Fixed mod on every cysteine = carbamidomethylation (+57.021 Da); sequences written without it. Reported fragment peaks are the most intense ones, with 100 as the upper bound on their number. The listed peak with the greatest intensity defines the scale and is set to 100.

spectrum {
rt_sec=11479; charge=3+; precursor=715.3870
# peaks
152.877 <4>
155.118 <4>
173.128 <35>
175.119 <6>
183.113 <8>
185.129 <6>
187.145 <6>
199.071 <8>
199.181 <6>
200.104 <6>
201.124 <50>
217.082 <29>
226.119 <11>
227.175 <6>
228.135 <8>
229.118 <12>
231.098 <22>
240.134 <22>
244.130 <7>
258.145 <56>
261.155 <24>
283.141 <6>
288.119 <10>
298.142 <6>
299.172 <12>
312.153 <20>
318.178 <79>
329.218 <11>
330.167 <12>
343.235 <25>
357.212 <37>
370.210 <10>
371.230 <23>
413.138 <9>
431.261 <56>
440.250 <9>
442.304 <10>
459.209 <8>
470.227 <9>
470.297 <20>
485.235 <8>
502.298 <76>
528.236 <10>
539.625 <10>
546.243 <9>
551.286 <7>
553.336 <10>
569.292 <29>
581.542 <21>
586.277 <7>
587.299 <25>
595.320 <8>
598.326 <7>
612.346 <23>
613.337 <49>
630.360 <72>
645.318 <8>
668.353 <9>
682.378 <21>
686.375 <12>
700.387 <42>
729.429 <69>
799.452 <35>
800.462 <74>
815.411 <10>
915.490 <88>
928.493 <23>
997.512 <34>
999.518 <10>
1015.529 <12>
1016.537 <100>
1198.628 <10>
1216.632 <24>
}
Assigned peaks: 1016.537 = y10; 915.490 = y9; 318.178 = y3; 502.298 = y5; 800.462 = y8; 630.360 = y6; 729.429 = y7; 431.261 = y4; 258.145 = b3; 201.124 = b2; 613.337 = y6-NH3; 700.387 = b7; 357.212 = internal SGLV; 799.452 = b8; 173.128 = a2; 997.512 = b10-H2O; 217.082 = internal ES; 343.235 = a4; 261.155 = y2; 928.493 = b9; 371.230 = b4; 240.134 = b3-H2O; 231.098 = internal TE; 682.378 = b7-H2O; 312.153 = internal VTE-H2O; 470.297 = b5; 229.118 = internal EV; 1015.529 = b10; 330.167 = internal VTE; 299.172 = internal AVQ; 288.119 = internal TDA; 1198.628 = y12-H2O; 999.518 = y10-NH3; 370.210 = internal AVQA; 553.336 = b6-H2O; 442.304 = a5; 459.209 = internal TEVE; 228.135 = internal VQ; 183.113 = b2-H2O; 199.071 = internal ES-H2O; 244.130 = y2-NH3; 200.104 = internal QA; 185.129 = internal AL
Interpretation: ISGLVTEVESLTDAVQALGNK (99%)
Calculated monoisotopic mass: 2143.1372 Da; Precursor mass error: +0.9 ppm; Intensity explained: 81%; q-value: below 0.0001; Protein match: Isoform 2 of Inhibitor of nuclear factor kappa-B kinase-interacting protein (Ikbip, Q9DBZ1-2); Taxon: Mus musculus; Observed mass: 2143.139 Da; Stretches of unproven order: I1-S2, T6-E7, N20-K21

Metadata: The origin of the sample is Mus musculus. The protease used was trypsin. Instrument | Q Exactive.